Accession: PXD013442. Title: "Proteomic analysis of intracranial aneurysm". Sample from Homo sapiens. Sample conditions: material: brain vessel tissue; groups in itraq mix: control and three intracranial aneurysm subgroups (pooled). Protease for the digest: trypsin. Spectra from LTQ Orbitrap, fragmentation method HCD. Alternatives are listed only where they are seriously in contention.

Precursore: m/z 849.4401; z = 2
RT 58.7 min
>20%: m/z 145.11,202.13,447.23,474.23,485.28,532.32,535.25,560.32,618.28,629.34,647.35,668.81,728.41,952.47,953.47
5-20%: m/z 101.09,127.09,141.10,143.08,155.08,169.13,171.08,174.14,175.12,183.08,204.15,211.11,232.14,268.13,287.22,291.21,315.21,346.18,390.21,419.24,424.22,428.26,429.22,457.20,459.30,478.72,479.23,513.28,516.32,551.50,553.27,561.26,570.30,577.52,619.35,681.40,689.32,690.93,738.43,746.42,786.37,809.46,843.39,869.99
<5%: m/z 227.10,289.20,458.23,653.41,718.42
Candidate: [+144.1021]-STGGISVPGPMGPSGPR (prob. 99%)
PTMs: an iTRAQ 4-plex tag on the N-terminus | Chemical formula: C69[13C]3H120N21[15N]O23S | Monoisotopic mass: 1696.8688 Da | Mass error: -1.9 ppm | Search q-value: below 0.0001 | Source protein: Collagen alpha-1(I) chain (COL1A1, P02452) | Residues: 171-187 | Protein's organism: Homo sapiens | Observed mass: 1696.866 Da
Annotated peaks: 145.11 -> tag ion, 175.12 -> y_1+, 204.15 -> a_1+, 232.14 -> b_1+, 390.21 -> b_3+, 419.24 -> a_4+, 429.22 -> b_4-H2O+, 447.23 -> b_4+, 513.28 -> y_5+, 532.32 -> a_5+, 553.27 -> y_6-NH3+, 560.32 -> b_5+, 570.30 -> y_6+, 619.35 -> a_6+, 629.34 -> b_6-H2O+, 647.35 -> b_6+, 718.42 -> a_7+, 728.41 -> b_7-H2O+, 746.42 -> b_7+, 952.47 -> y_10+